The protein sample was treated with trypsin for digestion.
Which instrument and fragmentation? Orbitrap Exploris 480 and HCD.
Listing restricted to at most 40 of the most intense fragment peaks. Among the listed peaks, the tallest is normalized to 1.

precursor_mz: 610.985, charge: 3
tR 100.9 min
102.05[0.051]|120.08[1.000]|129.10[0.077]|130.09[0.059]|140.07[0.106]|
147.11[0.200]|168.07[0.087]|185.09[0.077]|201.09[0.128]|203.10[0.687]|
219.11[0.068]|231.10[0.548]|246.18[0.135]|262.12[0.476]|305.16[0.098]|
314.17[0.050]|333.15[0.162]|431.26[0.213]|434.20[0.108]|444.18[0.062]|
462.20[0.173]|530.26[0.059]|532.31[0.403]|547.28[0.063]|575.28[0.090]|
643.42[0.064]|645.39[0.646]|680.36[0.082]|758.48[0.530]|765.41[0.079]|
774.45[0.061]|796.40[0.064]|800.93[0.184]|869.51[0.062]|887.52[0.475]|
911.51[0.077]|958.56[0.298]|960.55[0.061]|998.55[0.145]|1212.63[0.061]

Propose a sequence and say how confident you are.
1) TEAGLFDVSHMGQVIVK | 99%

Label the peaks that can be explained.
  102.05 immonium E
  120.08 immonium F
  129.10 y1-H2O
  130.09 y1-NH3
  147.11 y1
  201.09 internal EA
  203.10 a2
  231.10 b2
  246.18 y2
  680.36 y12 2+
  765.41 y14 2+
  774.45 y7
  800.93 y15 2+
  911.51 y8
  998.55 y9
  1212.63 y11
Likely interfering peptide: GGFAEILTGGGLK (2+), giving b3 262.12, b4 333.15, y5 431.26, b5 462.20, y6 532.31, b6 575.28, y7 645.39, y8 758.48, y9 887.52, y10 958.56